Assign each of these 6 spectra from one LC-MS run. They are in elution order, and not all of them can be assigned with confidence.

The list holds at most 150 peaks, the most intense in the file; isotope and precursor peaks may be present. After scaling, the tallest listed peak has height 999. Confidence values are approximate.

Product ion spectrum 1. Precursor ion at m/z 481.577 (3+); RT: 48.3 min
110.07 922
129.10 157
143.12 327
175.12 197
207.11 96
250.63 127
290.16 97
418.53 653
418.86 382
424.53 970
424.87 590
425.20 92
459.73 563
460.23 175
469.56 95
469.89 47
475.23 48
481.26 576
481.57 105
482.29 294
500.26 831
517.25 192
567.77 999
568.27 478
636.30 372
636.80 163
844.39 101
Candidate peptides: {"KGQLQC[Carbamidomethyl]EVPGNGR": "90%"}
Monoisotopic mass: 1441.7096 Da
From protein: Enzyme (PP_4315, Q88EY5)
Location: 233-245
Annotation: 175.12 -> y1 | 250.63 -> y5^2 | 500.26 -> y5 | 844.39 -> b7

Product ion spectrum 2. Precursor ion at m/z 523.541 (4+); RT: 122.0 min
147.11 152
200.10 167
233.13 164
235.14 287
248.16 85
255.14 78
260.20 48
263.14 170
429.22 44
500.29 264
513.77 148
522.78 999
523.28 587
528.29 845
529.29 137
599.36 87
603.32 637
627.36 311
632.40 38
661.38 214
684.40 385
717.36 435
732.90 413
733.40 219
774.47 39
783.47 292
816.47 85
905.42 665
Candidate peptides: {"RNGTVVPYTDDKITVAITK": "90%"}
Monoisotopic mass: 2090.1372 Da
From protein: Ribonucleoside-diphosphate reductase (nrdA, Q88NM8)
Location: 37-55
Annotation: 147.11 -> y1 | 248.16 -> y2 | 429.22 -> b4 | 500.29 -> a5 | 528.29 -> b5 | 529.29 -> b5 iso1 | 599.36 -> a6 | 627.36 -> b6 | 632.40 -> y6 | 732.90 -> y13^2 | 733.40 -> y13^2 iso1

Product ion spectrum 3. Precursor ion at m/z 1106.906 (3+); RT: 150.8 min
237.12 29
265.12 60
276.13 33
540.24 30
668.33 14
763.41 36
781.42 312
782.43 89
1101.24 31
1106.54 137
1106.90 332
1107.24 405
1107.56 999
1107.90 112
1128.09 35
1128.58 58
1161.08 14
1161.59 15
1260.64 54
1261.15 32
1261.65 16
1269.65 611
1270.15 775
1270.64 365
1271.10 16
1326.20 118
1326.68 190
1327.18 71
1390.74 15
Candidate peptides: {"TYFQKLPADGSTATDVSHSTIRDHFVLLAK": "60%"}
Annotation: 237.12 -> a2 | 265.12 -> b2 | 276.13 -> internal-FQ | 540.24 -> b4 | 763.41 -> b6-H2O | 781.42 -> b6 | 1101.24 -> p-NH3^3 | 1128.09 -> y21^2 | 1260.64 -> y24-H2O^2 | 1269.65 -> y24^2 | 1270.15 -> y24^2 iso1 | 1326.20 -> y25^2

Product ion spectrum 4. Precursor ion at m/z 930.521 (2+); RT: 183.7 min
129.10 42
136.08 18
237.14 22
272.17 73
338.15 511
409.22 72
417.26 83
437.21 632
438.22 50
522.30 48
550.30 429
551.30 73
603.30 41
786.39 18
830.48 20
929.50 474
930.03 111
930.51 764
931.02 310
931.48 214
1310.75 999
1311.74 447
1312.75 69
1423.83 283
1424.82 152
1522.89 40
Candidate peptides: {"AEHVLPAIEAILADNRK": "90%"}
Monoisotopic mass: 1859.0265 Da
From protein: oligopeptidase A (prlC, Q88RN3)
Location: 21-37
Annotation: 129.10 -> y1-H2O | 237.14 -> internal-HV | 338.15 -> b3 | 409.22 -> a4 | 417.26 -> y3 | 437.21 -> b4 | 438.22 -> b4 iso1 | 522.30 -> a5 | 550.30 -> b5 | 551.30 -> b5 iso1 | 830.48 -> y15^2 | 1310.75 -> y12 | 1311.74 -> y12 iso1 | 1312.75 -> y12 iso2 | 1423.83 -> y13 | 1424.82 -> y13 iso1 | 1522.89 -> y14

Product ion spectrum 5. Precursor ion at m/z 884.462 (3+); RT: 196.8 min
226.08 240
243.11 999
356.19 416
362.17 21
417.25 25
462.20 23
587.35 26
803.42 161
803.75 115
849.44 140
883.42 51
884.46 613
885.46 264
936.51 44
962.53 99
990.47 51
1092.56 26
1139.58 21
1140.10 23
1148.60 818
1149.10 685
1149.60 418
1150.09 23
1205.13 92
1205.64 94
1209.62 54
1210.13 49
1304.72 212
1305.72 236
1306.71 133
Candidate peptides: {"NQIPVIAQHTGADSASVIFDAVQAAK": "60%"}
Annotation: 226.08 -> b2-NH3 | 243.11 -> b2 | 356.19 -> b3 | 417.25 -> y4 | 587.35 -> y6 | 849.44 -> y8 | 884.46 -> p^3 | 962.53 -> y9 | 1148.60 -> y23^2 | 1149.10 -> y23^2 iso1 | 1149.60 -> y23^2 iso2 | 1150.09 -> y23^2 iso3 | 1205.13 -> y24^2 | 1205.64 -> y24^2 iso1

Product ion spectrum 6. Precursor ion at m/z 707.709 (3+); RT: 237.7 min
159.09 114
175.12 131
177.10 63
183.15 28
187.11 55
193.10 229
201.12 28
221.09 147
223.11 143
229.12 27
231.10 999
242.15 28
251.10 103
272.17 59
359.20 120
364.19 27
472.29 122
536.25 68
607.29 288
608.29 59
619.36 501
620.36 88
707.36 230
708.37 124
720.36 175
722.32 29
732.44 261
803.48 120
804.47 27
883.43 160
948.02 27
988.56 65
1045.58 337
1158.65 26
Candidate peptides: {"VSFEAGMIQLGGQAIFLSPR": "99%"}
Monoisotopic mass: 2120.1088 Da
From protein: Ornithine carbamoyltransferase (argF, Q88NX4)
Location: 58-77
Annotation: 175.12 -> y1 | 187.11 -> b2 | 201.12 -> internal-LS | 242.15 -> internal-IQ | 272.17 -> y2 | 359.20 -> y3 | 472.29 -> y4 | 619.36 -> y5 | 620.36 -> y5 iso1 | 722.32 -> b7 | 732.44 -> y6 | 803.48 -> y7 | 988.56 -> y9 | 1045.58 -> y10 | 1158.65 -> y11

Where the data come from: Biological source: Pseudomonas putida KT2440. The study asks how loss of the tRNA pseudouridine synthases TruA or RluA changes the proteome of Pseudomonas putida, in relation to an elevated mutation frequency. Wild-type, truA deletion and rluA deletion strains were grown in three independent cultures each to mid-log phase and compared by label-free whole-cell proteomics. Sample details: strain: PaW85 (KT2440 isogenic); material: whole cells; genotype: wild type; medium: M9 glucose + casamino acids; time: mid-log phase. Cleavage enzyme: trypsin. The data come from LTQ Orbitrap XL.